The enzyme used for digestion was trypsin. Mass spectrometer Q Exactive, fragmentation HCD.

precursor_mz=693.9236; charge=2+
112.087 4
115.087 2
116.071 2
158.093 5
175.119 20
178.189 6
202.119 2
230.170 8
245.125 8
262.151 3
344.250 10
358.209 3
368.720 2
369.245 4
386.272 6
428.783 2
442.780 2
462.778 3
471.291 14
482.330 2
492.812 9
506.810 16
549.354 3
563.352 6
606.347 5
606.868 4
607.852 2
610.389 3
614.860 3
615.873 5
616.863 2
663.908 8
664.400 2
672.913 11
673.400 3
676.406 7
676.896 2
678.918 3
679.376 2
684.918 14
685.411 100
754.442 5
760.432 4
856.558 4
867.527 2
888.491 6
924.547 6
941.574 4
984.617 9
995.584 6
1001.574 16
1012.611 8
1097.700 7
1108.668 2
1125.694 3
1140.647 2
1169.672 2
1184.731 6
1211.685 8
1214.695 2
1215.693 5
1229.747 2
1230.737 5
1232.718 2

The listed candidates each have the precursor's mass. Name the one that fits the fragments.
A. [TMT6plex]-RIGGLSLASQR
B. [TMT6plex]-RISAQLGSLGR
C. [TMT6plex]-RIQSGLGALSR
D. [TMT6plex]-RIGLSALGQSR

C, peptide [TMT6plex]-RIQSGLGALSR. Match counts for b and y ions: 5 for A, 5 for B, 15 for C and 8 for D.

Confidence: high
What each peak is:
- y1, 175.119
- y2, 262.151
- y7, 673.400
- y8, 760.432
- y9, 888.491
- y10, 1001.574
- b1, 386.272
- b6++, 442.780
- b7, 941.574
- b7++, 471.291
- b8, 1012.611
- b8++, 506.810
- b9, 1125.694
- b9++, 563.352
- b10++, 606.868
- y1-NH3, 158.093
- y2-NH3, 245.125
- y3-NH3, 358.209
- b2-NH3, 482.330
- b3-NH3, 610.389
- b5-NH3, 754.442
- b6-NH3, 867.527
- b7-NH3, 924.547
- b7-NH3++, 462.778
- b8-NH3, 995.584
- b9-NH3, 1108.668
- a8, 984.617
- a9, 1097.700
- precursor-H2O++, 684.918
- precursor-NH3++, 685.411
- Imm-R-NH3, 112.087
- tag ion, 230.170